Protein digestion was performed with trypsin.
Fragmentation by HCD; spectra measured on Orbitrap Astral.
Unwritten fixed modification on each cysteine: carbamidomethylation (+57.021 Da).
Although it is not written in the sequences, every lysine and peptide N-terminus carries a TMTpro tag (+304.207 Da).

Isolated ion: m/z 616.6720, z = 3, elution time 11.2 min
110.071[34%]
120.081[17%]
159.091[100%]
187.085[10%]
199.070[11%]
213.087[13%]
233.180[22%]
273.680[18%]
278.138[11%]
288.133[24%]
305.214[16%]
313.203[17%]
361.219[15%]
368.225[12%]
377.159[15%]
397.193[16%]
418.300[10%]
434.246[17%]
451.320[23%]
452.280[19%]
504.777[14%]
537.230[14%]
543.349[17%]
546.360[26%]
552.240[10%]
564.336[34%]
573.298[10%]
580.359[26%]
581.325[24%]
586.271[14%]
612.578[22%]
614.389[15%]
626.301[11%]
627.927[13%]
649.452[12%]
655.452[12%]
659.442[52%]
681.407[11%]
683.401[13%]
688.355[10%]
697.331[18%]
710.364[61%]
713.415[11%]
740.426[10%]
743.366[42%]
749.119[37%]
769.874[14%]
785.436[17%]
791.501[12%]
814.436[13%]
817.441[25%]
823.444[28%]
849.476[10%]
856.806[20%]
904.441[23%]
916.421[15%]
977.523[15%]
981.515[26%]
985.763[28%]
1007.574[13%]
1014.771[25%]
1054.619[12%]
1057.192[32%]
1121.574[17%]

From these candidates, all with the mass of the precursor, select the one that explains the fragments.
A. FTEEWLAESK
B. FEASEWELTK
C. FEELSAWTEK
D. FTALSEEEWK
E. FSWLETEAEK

Choice C, FEELSAWTEK.

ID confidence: confident, 99%
Assignments: y1 = 451.320; y2 = 580.359; y3 = 681.407; y4²⁺ = 434.246; b1 = 452.280; b2 = 581.325; b3 = 710.364; b4 = 823.444; b6 = 981.515; y4-H2O = 849.476; Imm-F = 120.081; Imm-W = 159.091; tag ion = 305.214